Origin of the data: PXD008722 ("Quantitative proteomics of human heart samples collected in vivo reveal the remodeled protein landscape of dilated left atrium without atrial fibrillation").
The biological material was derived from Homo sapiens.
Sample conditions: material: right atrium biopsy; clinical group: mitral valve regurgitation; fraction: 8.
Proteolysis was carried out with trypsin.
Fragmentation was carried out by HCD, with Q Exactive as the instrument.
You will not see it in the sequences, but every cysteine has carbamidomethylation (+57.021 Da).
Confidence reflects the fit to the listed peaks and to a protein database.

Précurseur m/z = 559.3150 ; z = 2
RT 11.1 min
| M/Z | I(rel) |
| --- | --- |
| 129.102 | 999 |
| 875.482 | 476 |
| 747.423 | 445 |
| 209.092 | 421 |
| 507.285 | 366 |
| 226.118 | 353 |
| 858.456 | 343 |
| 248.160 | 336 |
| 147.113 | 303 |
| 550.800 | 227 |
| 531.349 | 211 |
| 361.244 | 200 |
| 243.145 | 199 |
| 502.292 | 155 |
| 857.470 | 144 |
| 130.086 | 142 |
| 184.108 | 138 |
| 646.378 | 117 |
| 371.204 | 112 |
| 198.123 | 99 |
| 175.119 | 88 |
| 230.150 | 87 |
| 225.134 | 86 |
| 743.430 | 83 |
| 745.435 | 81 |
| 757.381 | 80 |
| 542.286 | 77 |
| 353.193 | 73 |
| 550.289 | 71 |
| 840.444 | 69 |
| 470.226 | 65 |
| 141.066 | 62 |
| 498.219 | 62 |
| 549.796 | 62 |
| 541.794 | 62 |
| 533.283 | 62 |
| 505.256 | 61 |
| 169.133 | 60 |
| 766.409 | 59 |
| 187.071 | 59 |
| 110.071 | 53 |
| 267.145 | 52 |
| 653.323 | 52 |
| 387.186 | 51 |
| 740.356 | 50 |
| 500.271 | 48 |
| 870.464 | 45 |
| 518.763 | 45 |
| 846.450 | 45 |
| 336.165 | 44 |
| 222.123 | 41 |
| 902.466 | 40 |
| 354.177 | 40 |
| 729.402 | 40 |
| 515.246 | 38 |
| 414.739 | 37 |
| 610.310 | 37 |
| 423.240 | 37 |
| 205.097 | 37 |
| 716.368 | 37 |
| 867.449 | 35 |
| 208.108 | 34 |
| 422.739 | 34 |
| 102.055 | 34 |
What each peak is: 129.102 (y1-H2O) | 130.086 (y1-NH3) | 147.113 (y1) | 225.134 (b2-H2O) | 226.118 (b2-NH3) | 230.150 (y2-H2O) | 243.145 (b2) | 248.160 (y2) | 353.193 (b3-H2O) | 354.177 (b3-NH3) | 361.244 (y3) | 371.204 (b3) | 387.186 (internal TDGI) | 502.292 (y9²⁺) | 531.349 (y5) | 550.800 (prec-NH3²⁺) | 646.378 (y6) | 740.356 (b7-NH3) | 747.423 (y7) | 757.381 (b7) | 857.470 (y8-H2O) | 858.456 (y8-NH3) | 870.464 (b8) | 875.482 (y8)
Proposed sequence: NKQTDGILTK, probability 0.99
Modifications: none
Chemical formula: C47H84N14O17
Monoisotopic mass: 1116.6139 Da
Precursor mass error: +1.4 ppm
Bonds covered: 8 of 9
Protein: Phosphatidylinositol-3,5-bisphosphate 3-phosphatase MTMR6 (MTMR6, Q9Y217)
Location: 542-551
Taxon: Homo sapiens
Neutral mass: 1116.615 Da
Stretches of unproven order: G6-I7